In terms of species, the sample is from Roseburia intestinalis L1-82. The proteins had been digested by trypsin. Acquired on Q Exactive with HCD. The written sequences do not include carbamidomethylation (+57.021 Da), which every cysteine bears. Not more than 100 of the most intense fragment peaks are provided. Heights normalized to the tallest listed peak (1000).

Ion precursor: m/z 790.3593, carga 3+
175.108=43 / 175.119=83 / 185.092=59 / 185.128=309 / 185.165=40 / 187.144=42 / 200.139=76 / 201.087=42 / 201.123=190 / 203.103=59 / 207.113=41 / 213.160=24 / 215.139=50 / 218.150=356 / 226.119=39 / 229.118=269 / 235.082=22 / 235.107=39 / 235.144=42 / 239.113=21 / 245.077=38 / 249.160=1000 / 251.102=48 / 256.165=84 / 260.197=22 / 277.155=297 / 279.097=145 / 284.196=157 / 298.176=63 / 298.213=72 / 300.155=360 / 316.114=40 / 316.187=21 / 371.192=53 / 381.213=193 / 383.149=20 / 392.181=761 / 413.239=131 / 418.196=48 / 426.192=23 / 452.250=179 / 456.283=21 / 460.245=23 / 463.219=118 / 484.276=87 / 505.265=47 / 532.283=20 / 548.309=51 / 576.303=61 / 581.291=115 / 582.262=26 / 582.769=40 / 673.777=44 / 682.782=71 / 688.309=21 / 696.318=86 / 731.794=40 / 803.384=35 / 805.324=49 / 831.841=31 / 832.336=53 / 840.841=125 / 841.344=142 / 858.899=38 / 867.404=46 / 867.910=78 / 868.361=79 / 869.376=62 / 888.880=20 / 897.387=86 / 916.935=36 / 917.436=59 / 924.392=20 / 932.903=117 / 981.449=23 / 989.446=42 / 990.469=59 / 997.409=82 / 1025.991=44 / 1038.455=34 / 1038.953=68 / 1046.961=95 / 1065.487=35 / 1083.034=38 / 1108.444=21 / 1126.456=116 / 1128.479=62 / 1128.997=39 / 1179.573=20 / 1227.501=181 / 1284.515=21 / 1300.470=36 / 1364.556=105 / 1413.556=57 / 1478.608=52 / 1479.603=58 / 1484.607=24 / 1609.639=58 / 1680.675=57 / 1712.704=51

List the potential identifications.
LYDLALAMNHTEEGDDEAYAK
Conf.: very strong

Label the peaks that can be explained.
218.150,y2 +AK
381.213,y3 +Y
452.250,y4 +A
581.291,y5 +E
696.318,y6 +D
868.361,y8 +GD
997.409,y9 +E
1126.456,y10 +E
1227.501,y11 +T
1364.556,y12 +H
682.782,y12++
1478.608,y13 +N
1609.639,y14 +M
805.324,y14++
1680.675,y15 +A
840.841,y15++
897.387,y16++ +L
932.903,y17++ +A
989.446,y18++ +L
1046.961,y19++ +D
1128.479,y20++ +Y
277.155,b2 +LY
392.181,b3 +D
505.265,b4 +L
576.303,b5 +A
200.139,y2-H2O
201.123,y2-NH3
1108.444,y10-H2O
673.777,y12-H2O++
831.841,y15-H2O++
832.336,y15-NH3++
924.392,y17-NH3++
1038.455,y19-NH3++
249.160,a2
548.309,a5
185.128,internal-LA
201.087,internal-EA
207.113,internal-AY-CO
229.118,internal-DL
235.107,internal-AY
239.113,internal-HT
245.077,internal-DE
251.102,internal-YD-CO
256.165,internal-ALA
279.097,internal-YD
298.213,internal-LAL
300.155,internal-DLA
316.114,internal-EEG
383.149,internal-MNH
413.239,internal-DLAL
463.219,internal-YDLA
841.344,y15++ 13C
1038.953,y19-NH3++ 13C
1479.603,y13 13C

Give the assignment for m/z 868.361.
Ion: y8. m/z: 868.361. Corresponds to the last 8 residues (GDDEAYAK), charge 1+.

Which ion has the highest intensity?
The identity of the m/z 249.160 peak is a2: the first 2 residues (LY), charge 1+, minus CO.

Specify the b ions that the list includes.
b2, b3, b4 and b5.

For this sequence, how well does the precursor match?
The m/z calculates to 790.3582, so the error is +1.3 ppm.